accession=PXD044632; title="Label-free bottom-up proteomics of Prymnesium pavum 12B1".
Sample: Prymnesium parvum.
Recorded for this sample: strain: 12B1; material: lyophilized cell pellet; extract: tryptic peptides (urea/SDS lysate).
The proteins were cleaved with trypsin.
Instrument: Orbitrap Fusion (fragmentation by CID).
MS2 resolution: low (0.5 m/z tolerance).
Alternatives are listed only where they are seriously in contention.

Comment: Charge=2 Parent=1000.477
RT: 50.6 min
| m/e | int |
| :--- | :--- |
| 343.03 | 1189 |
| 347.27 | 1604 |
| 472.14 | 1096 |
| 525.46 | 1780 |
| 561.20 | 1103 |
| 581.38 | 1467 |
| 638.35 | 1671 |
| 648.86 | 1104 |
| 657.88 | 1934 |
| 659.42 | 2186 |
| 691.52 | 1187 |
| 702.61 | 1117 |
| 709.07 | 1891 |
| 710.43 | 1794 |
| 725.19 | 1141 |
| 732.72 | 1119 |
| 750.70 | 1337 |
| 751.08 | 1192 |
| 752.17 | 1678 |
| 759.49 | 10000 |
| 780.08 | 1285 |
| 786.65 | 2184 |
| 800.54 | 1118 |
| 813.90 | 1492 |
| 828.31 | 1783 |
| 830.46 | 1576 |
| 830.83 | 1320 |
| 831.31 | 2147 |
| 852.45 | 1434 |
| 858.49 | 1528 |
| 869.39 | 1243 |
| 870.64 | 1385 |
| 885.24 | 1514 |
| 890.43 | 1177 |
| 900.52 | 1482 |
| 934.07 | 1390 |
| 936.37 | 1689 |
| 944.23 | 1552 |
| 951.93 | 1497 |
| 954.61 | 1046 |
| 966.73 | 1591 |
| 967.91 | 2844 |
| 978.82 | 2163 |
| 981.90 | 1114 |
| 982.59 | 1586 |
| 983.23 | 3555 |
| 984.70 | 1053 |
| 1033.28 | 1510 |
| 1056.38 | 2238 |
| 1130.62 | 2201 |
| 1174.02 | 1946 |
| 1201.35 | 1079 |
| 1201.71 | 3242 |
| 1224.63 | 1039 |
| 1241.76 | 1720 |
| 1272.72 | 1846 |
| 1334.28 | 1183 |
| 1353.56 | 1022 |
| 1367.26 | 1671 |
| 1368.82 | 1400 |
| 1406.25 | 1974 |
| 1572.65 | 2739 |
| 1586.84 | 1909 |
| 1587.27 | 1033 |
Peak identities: 347.27 y3; 710.43 b8-H2O; 759.49 y7; 830.46 y8; 852.45 b10-H2O; 900.52 y19²⁺; 1130.62 y11; 1201.71 y12; 1224.63 b14-NH3; 1272.72 y13; 1586.84 y16
Matches:
* EAAAAQDAAAENGAPTDVTVK [99%]
Monoisotopic mass: 1998.9494 Da
Explained intensity: 25%
Backbone bonds with an ion: 8 of 20
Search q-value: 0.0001
Protein: Uncharacterized protein (AB1Y20_006072, A0AB34J181)
Order taken from the database: E1-A2, Q6-A8, E11-G13, P15-V18, T19-K21